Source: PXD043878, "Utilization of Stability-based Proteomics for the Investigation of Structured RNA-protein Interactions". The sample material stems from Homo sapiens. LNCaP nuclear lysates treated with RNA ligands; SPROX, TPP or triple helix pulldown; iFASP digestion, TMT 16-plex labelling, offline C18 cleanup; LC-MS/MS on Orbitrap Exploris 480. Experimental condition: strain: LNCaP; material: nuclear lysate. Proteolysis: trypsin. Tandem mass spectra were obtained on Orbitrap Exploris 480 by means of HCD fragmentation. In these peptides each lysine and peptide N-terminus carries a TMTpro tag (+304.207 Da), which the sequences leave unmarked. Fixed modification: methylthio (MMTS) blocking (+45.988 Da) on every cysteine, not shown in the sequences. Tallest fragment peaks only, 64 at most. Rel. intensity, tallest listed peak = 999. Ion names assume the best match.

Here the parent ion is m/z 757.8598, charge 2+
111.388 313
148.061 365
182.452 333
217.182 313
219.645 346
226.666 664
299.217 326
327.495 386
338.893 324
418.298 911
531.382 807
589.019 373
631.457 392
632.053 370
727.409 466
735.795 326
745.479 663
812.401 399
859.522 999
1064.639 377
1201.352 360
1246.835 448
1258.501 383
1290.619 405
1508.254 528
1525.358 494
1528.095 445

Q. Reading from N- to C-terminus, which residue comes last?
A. Glutamate, i.e. E.

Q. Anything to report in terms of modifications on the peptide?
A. No, nothing to report.

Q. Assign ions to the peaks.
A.
148.06,y1+
418.30,b1+
531.38,b2+
745.48,b4+
859.52,b5+

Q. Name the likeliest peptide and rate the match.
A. ILVDNLCDME
How sure: very high

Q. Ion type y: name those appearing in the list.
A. y1.

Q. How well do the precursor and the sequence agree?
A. The calculated m/z is 757.8648, so the error is -6.6 ppm.